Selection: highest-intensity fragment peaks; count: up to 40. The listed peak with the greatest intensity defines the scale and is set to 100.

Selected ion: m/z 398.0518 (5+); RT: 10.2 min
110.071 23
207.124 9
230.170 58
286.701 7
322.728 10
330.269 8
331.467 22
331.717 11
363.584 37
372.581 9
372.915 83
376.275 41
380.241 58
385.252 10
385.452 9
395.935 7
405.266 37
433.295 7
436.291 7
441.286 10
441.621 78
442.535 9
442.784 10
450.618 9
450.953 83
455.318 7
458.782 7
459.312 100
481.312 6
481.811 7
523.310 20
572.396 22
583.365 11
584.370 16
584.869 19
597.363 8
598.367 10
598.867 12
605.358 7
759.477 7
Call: [TMT6plex]-K[TMT6plex]GDK[TMT6plex]PHLM[Oxidation]K[TMT6plex]
Probability correct: 98%
Modifications: a TMT 6/10/11-plex tag on the N-terminus, a TMT 6/10/11-plex tag on K1, a TMT 6/10/11-plex tag on K4, oxidation on M8 and a TMT 6/10/11-plex tag on K9
Monoisotopic mass: 1985.2267 Da
Precursor error: -2.1 ppm
Bond coverage: 7 of 8
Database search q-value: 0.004
Taxon: Chaetomium thermophilum
Measured neutral mass: 1985.223 Da
Ions assigned: 110.071 [immonium H]; 230.170 [whole tag]; 322.728 [b2²⁺]; 372.915 [b4³⁺]; 376.275 [y1]; 380.241 [b3²⁺]; 385.252 [prec-CH4SO⁵⁺]; 385.452 [prec-CH4SO⁵⁺ isotope]; 405.266 [b5³⁺]; 450.953 [b6³⁺]; 459.312 [y2-CH4SO]; 523.310 [y2]; 572.396 [y3-CH4SO]; 759.477 [b3]

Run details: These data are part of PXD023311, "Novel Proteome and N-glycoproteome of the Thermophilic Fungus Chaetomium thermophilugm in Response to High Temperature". Origin (species): Thermochaetoides thermophila. Sample conditions: strain: CGMCC 3.17990; material: mycelium; medium: CCM medium; time: 3 days growth; temperature: 30, 50 and 55 °C mixed in one TMT set; fraction: 4. Proteolysis was carried out with trypsin. Fragmentation: HCD; instrument: Q Exactive Plus.